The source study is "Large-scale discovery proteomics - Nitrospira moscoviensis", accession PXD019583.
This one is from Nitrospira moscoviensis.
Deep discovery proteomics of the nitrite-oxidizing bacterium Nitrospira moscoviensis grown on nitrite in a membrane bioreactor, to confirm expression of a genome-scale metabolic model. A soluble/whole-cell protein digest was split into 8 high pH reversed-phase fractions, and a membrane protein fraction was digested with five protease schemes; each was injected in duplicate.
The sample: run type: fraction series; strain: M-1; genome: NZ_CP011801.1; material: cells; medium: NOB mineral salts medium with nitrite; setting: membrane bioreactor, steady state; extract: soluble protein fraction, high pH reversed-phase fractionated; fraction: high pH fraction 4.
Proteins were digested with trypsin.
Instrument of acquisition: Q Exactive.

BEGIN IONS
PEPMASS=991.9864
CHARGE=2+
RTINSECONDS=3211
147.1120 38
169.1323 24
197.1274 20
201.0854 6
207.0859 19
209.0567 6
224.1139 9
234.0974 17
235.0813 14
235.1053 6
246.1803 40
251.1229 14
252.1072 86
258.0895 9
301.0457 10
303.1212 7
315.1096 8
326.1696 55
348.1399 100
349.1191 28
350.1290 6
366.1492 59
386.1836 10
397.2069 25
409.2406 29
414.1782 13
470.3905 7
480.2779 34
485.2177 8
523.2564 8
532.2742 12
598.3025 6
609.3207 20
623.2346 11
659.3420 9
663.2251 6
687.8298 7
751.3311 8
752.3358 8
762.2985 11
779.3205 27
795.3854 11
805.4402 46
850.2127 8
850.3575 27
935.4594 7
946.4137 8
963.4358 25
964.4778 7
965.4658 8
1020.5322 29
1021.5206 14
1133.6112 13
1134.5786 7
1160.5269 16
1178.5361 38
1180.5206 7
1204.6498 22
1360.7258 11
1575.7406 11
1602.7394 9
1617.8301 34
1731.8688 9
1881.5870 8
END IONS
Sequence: HNNPC[Carbamidomethyl]GVALGGTPVEAYVK (prob. 0.99)
Mods: carbamidomethylation on C5; Precursor mass error: -4.9 ppm; Explained intensity: 83%; Backbone bonds with an ion: 12 of 18; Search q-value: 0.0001; Protein: Bifunctional purine biosynthesis protein PurH (purH, A0A0K2GBZ2); Location: 278-296; Protein's organism: Nitrospira moscoviensis; Residues the ladder does not order: H1-N2, P4-C5, G6-V7, G10-T12, P13-V14
Peak labels:
147.1120 y1
169.1323 internal PV-CO
197.1274 internal PV
201.0854 internal EA
224.1139 a2
234.0974 b2-H2O
235.0813 b2-NH3
235.1053 internal AY
246.1803 y2
252.1072 b2
258.0895 internal PC[Carbamidomethyl]
315.1096 internal PC[Carbamidomethyl]G
326.1696 internal PVE
348.1399 b3-H2O
349.1191 b3-NH3
366.1492 b3
397.2069 internal PVEA
409.2406 y3
414.1782 internal PC[Carbamidomethyl]GV
480.2779 y4
485.2177 internal PC[Carbamidomethyl]GVA
598.3025 internal PC[Carbamidomethyl]GVAL
609.3207 y5
623.2346 b5
663.2251 b6-NH3
687.8298 b14^2
751.3311 a7
762.2985 b7-NH3
779.3205 b7
805.4402 y7
850.3575 b8
946.4137 b9-NH3
963.4358 b9
1020.5322 y10
1133.6112 y11
1160.5269 b12-H2O
1178.5361 b12
1204.6498 y12
1360.7258 y14
1617.8301 y16
1731.8688 y17